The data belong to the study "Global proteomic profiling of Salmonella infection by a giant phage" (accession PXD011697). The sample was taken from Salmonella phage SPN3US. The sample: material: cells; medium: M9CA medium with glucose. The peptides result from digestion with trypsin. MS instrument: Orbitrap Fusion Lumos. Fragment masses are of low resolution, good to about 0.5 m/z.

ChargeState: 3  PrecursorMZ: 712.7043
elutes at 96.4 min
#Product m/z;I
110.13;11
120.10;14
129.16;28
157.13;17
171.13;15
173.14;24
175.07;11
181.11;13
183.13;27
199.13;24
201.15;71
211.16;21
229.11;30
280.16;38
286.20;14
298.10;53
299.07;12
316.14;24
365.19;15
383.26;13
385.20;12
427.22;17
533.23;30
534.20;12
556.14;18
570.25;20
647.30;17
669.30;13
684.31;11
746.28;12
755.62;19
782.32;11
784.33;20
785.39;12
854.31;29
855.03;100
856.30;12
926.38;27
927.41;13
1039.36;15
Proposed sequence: ENLASNLLALELHLDAEDR
Chance of being right: 40%
Competing matches: anything else - 60%
Neutral mass: 2135.091 Da
Ion assignments: 175.07 y1+, 570.25 y15+++, 855.03 y7+ or y15++, 926.38 b9+, 927.41 b9+ isotope, 1039.36 b10+